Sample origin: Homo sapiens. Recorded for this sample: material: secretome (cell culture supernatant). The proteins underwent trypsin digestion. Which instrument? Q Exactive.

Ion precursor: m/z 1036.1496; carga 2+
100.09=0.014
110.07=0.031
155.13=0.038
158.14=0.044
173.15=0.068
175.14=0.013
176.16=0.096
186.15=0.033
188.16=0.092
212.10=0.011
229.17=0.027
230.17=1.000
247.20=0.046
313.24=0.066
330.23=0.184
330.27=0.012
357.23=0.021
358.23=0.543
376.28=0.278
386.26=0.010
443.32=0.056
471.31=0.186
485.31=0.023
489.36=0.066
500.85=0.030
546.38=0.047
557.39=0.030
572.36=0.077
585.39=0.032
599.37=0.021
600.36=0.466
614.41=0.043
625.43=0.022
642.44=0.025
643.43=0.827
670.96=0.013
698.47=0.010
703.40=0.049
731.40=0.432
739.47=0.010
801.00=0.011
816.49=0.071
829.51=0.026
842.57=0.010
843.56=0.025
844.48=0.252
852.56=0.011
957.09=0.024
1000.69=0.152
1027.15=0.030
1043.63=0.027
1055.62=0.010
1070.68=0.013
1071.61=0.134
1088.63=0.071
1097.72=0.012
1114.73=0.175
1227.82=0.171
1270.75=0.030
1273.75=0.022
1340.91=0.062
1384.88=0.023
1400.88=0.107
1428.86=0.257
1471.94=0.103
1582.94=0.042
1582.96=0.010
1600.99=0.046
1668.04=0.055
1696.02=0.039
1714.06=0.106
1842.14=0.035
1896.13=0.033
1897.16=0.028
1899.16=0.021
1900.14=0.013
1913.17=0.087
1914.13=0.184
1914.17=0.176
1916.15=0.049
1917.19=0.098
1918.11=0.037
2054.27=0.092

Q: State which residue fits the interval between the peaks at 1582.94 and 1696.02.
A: Gap: 113.08 | Match: leucine or isoleucine (L/I) | Residue mass: 113.08

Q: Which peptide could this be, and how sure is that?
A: (+229.16)-QLEMILNK(+229.16)PGLK(+229.16)
How sure: firm, 99%
Also possible: -

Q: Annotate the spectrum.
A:
376.28 y1
489.36 y2
546.38 y3
643.43 y4
1000.69 y5
1114.73 y6
1227.82 y7
614.41 y7++
1340.91 y8
670.96 y8++
1471.94 y9
1600.99 y10
801.00 y10++
1714.06 y11
358.23 b1
471.31 b2
600.36 b3
731.40 b4
844.48 b5
1071.61 b7
1428.86 b8
1582.94 b10
1696.02 b11
625.43 y4-H2O
330.23 a1
443.32 a2
572.36 a3
703.40 a4
816.49 a5
1400.88 a8
1668.04 a11
1027.15 p-H2O++
585.39 int LNK(+229.16)
230.17 intact tag

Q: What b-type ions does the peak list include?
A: b1, b2, b3, b4, b5, b7, b8, b10 and b11.

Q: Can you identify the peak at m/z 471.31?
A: The peak at m/z 471.31 is b2: the first 2 residues (QL), charge 1+.

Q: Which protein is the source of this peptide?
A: Aldo-keto reductase family 1 member C1 (AKR1C1, Q04828), residues 172 to 183; the same sequence is also encoded elsewhere (other genes: 2).